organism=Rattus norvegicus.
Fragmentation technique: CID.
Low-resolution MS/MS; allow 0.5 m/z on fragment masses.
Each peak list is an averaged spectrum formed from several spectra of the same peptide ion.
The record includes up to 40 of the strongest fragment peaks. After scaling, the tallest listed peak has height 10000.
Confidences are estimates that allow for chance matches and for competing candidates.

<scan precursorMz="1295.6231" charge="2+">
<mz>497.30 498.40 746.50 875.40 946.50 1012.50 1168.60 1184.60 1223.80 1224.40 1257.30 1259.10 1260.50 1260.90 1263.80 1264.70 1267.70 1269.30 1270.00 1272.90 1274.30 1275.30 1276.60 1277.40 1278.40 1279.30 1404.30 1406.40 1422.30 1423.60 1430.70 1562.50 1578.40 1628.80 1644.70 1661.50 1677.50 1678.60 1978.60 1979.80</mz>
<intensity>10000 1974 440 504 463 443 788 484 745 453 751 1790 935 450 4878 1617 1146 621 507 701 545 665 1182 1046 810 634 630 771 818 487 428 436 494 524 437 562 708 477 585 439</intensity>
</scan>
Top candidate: FMEYEM(ox)DLTFVGVVGMLDPPRK
Assignment confidence: 50%
Could also be: FM(ox)EYEMDLTFVGVVGMLDPPRK (prob. 30%); FMEYEMDLTFVGVVGM(ox)LDPPRK (prob. 5%)
Same sequence; the site is what is uncertain.
From protein: Sarcoplasmic/endoplasmic reticulum calcium ATPase 1 (Atp2a1, Q64578)
Organism: Rattus norvegicus
What each peak is for the first candidate:
497.30 y(4)
498.40 y(4) M+1
1012.50 y(9)
1168.60 y(11)
1267.70 y(12)
1404.30 b(11)-H2O
1422.30 b(11)
1578.40 b(13)
1628.80 y(15)
1677.50 b(14)
1678.60 b(14) M+1
1978.60 b(17)